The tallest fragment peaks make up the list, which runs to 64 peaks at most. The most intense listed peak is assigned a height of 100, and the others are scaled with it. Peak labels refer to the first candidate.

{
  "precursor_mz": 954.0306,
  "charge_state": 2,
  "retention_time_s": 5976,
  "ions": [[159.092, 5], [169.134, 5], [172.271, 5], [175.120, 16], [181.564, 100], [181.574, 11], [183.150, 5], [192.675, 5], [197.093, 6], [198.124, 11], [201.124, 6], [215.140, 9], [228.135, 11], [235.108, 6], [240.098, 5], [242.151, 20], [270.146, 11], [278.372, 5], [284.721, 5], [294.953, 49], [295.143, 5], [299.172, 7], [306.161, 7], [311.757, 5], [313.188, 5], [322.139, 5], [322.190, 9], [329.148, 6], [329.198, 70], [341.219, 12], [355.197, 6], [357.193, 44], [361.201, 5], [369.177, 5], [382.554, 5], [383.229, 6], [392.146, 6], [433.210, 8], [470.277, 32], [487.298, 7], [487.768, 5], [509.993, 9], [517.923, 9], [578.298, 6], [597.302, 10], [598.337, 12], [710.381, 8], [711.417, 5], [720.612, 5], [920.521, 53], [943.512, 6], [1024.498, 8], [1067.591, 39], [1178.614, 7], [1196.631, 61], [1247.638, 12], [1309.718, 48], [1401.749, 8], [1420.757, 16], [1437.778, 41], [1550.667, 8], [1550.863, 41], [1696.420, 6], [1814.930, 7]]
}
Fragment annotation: 159.09 is imm. W, 175.12 is y1, 235.11 is int. YA, 242.15 is int. LQ, 322.14 is int. YAS, 329.20 is a2, 357.19 is b2, 470.28 is b3, 597.30 is y5, 598.34 is b4, 710.38 is y6, 711.42 is b5, 920.52 is y8, 1067.59 is y9, 1178.61 is y10-H2O, 1196.63 is y10, 1309.72 is y11, 1420.76 is y12-NH3, 1437.78 is y12, 1550.86 is y13
Putative peptide: K[Acetyl]WLQIEFPILYASTR
Estimated probability: 0.99
Modified residues: acetylation on K1 | Elemental formula: C92H139N21O23 | Precursor mass error: +6.0 ppm | Share of listed intensity explained: 55% | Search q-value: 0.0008 | Source protein: tRNA(Thr) (cytosine(32)-N(3))-methyltransferase (ABP140, Q08641) | Position in protein: 415-429 | Observed mass: 1906.047 Da | Order taken from the database: K1-W2, P8-I9, Y11-T14

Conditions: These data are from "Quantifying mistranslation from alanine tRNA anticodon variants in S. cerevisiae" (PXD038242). The material is from Saccharomyces cerevisiae. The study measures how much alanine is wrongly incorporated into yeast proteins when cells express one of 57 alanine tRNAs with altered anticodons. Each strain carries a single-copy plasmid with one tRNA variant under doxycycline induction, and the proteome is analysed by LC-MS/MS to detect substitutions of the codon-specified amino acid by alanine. Recorded for this sample: material: cells; medium: medium lacking leucine and uracil. Protein digestion was performed with trypsin. Fragmentation: HCD; instrument: Orbitrap Eclipse.